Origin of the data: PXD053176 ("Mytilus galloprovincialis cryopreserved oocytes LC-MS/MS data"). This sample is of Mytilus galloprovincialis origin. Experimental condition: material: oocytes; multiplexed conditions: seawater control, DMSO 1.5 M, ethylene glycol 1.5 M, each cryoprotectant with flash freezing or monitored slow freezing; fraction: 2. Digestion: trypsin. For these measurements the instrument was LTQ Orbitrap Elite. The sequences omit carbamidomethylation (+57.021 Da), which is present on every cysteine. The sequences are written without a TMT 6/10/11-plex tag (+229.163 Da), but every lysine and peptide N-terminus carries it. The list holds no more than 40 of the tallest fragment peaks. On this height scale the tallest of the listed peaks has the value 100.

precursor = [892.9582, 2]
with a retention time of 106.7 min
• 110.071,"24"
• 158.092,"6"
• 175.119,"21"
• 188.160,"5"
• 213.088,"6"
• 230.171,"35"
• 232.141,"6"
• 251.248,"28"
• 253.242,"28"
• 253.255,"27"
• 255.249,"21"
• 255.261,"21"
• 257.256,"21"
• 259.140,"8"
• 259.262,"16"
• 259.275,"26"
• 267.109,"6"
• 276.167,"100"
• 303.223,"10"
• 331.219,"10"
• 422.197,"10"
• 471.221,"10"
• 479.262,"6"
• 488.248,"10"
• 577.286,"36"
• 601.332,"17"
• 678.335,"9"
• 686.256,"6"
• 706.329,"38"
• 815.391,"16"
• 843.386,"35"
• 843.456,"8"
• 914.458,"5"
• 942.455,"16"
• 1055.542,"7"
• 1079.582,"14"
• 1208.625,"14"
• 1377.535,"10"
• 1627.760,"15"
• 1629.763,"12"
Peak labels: 175.119 (y1), 276.167 (y2), 488.248 (y4), 601.332 (y5), 843.456 (y7), 1079.582 (y9), 1208.625 (y10), 331.219 (b1), 577.286 (b3), 706.329 (b4), 843.386 (b5), 942.455 (b6), 1055.542 (b7), 158.092 (y1-NH3), 259.140 (y2-NH3), 471.221 (y4-NH3), 303.223 (a1), 678.335 (a4), 815.391 (a5), 914.458 (a6), 213.088 (internal PD), 267.109 (internal EH), 479.262 (internal EHVI), 110.071 (Imm-H), 230.171 (cleaved tag)
Candidate: TMDEHVIELPDTR, high, 99%
Molecular formula: C73[13C]4H126N19[15N]O26S | Monoisotopic mass: 1783.8977 Da | Precursor mass error: +2.3 ppm | Explained intensity: 65% | From protein: Vitellogenin (MGAL_10B083961, A0A8B6F3S5) | Residues: 2267-2279 | Observed mass: 1783.902 Da